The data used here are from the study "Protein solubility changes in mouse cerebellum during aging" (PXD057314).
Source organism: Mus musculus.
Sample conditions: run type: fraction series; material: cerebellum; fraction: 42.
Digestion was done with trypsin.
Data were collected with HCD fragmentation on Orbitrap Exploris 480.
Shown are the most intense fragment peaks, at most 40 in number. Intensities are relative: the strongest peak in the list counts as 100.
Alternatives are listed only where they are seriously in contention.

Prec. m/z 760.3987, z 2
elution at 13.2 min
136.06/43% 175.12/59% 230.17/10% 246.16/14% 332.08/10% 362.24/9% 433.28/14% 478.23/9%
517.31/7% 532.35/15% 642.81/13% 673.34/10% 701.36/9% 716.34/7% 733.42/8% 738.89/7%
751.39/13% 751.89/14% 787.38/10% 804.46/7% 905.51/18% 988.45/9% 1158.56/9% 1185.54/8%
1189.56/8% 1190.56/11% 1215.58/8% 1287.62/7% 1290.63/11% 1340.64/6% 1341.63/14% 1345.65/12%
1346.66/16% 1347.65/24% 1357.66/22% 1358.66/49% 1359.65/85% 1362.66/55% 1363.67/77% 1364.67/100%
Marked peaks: 175.12: y1 | 905.51: b7 | 532.35: b3 | 751.89: precursor-NH3++ | 433.28: b2 | 751.39: precursor-H2O++ | 787.38: y7 | 673.34: b11++ | 988.45: y9 | 1158.56: y11 | 362.24: b1 | 478.23: y4 | 733.42: b5 | 716.34: y6 | 804.46: b6
Sequence: [TMTpro]-GAVSNATHTSDR (confidence 0.99)
Modifications: a TMTpro tag on the N-terminus
Elemental formula: C55[13C]7H103N19[15N]2O23
Calculated monoisotopic mass: 1518.7711 Da
Mass error: +7.7 ppm
Explained intensity: 25%
Backbone bonds with an ion: 8 of 11
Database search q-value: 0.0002
From protein: Breast cancer anti-estrogen resistance protein 1 (Bcar1, Q61140)
Residues: 528-539
Precursor neutral mass: 1518.783 Da
Order not fixed by the main ion series: S4-N5, T9-D11